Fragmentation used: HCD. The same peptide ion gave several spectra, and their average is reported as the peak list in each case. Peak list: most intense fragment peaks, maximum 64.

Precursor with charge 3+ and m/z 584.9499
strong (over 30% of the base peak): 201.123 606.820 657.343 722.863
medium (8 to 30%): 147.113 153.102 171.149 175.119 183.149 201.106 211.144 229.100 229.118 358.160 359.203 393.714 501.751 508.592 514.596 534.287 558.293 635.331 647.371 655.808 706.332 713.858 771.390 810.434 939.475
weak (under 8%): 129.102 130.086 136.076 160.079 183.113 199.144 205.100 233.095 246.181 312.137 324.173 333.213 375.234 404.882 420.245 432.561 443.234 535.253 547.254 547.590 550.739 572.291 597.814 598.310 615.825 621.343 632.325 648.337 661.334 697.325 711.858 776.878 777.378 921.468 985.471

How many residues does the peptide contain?
It contains 15 residues.

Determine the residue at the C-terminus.
Arginine, symbol R.

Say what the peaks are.
175.119	y1+
183.113	internal TV-H2O
183.149	a2+
201.106	internal PM-CO
201.123	internal TV
205.100	internal MT-CO
211.144	b2+
229.100	internal PM
233.095	internal MT
324.173	b3-H2O+
359.203	y6++
375.234	y3+
393.714	y7-H3PO4++
443.234	b4+
501.751	y9-H3PO4++
547.254	y14+++
547.590	y14+++ M+1
550.739	y9++
558.293	y10-H3PO4++
606.820	y11-H3PO4++
655.808	y11++
657.343	y12-H3PO4++
697.325	y12-H2O++
706.332	y12++
722.863	y13-H3PO4++
771.390	y14-H3PO4++

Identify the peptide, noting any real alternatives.
LPMTPITDS[Phospho]GRETVR (85%); or LPMTPIT[Phospho]DSGRETVR (10%)
The doubt is over which residue is modified.